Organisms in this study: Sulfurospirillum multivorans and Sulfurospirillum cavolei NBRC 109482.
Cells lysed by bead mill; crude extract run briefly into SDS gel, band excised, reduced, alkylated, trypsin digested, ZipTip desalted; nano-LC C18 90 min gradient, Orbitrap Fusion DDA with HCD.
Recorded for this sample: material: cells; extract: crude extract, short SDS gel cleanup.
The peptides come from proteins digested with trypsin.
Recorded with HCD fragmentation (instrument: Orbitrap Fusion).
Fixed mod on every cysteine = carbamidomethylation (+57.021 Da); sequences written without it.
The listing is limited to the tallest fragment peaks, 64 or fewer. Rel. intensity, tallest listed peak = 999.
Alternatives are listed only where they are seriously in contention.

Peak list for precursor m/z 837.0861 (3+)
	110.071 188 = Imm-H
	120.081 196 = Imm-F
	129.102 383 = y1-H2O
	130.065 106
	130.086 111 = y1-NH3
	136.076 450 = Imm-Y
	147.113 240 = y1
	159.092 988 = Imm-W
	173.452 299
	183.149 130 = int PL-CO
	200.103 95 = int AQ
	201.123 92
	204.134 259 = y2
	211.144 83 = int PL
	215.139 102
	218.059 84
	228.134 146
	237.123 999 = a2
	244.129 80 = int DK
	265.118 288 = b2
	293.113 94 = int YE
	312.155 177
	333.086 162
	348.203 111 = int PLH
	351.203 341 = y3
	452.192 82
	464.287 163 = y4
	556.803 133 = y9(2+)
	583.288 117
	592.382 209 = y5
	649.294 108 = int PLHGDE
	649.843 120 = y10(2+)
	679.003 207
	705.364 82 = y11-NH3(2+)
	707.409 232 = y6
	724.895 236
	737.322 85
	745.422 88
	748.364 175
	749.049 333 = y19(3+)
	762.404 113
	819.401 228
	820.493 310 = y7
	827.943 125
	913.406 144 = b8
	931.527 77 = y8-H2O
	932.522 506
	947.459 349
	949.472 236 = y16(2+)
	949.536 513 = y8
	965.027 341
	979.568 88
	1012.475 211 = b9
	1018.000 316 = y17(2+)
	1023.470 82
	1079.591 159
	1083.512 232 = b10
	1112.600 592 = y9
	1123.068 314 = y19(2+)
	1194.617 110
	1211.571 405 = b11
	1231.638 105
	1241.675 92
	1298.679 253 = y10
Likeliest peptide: TYPLHGDEVAQWYEIDKIFGK (prob. 99%)
PTMs: none | Molecular formula: C118H169N27O34 | Error: +1.6 ppm | Share of listed intensity explained: 69% | Cleavages seen: 16 of 20 | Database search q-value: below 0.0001 | Neutral mass: 2508.236 Da | Order not fixed by the main ion series: T1-Y2, P3-L4, G6-E8
Another precursor seems to contribute: GCDFDFPVNFTNLK/2 at m/z 837.39, with 218.059 b2, 333.086 b3, 932.522 y8, 1079.591 y9, 1194.617 y10